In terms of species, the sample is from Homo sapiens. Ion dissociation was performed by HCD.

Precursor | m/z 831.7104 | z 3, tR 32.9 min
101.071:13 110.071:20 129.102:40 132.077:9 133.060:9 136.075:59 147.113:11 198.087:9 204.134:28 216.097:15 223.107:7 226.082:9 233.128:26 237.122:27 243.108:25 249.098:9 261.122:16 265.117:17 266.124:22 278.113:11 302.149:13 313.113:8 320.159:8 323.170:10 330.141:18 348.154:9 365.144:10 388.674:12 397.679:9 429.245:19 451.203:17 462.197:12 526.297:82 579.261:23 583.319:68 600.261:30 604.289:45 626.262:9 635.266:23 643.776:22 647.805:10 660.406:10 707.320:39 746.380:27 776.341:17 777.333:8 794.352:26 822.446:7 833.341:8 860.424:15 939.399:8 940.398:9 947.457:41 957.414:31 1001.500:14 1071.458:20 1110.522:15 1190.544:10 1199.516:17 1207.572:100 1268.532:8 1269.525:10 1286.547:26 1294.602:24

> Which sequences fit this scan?
* HQGQQQSYNQSPYSNYGPPQGK 99%

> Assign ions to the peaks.
immonium Q at 101.071; immonium H at 110.071; y1-H2O at 129.102; immonium Y at 136.075; y1 at 147.113; internal QS-H2O at 198.087; y2 at 204.134; internal QS at 216.097; internal PY-CO at 233.128; internal NQ at 243.108; b2-NH3 at 249.098; internal PY at 261.122; b2 at 266.124; internal YN at 278.113; internal PPQ at 323.170; internal NQS at 330.141; internal SPY at 348.154; internal SYN at 365.144; b7-H2O^2+ at 388.674; b7^2+ at 397.679; y4 at 429.245; b4 at 451.203; internal PYSN at 462.197; y5 at 526.297; b5 at 579.261; y6 at 583.319; b10^2+ at 600.261; y11^2+ at 604.289; b11-NH3^2+ at 635.266; b11^2+ at 643.776; y12^2+ at 647.805; b6 at 707.320; y7 at 746.380; b7-H2O at 776.341; b7-NH3 at 777.333; b7 at 794.352; y8 at 860.424; b8-H2O at 939.399; b8-H2O iso1 at 940.398; y9 at 947.457; b8 at 957.414; b9 at 1071.458; y10 at 1110.522; y11-NH3 at 1190.544; b10 at 1199.516; y11 at 1207.572; b11-H2O at 1268.532; b11-NH3 at 1269.525; b11 at 1286.547; y12 at 1294.602

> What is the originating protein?
Interleukin enhancer-binding factor 3 (ILF3, Q12906), residues 752 to 773.

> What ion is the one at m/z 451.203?
m/z 451.203 is due to b4, that is, the first 4 residues (HQGQ), charge 1+.

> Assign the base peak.
The peak at m/z 1207.572 belongs to y11, i.e. the last 11 residues (PYSNYGPPQGK), charge 1+.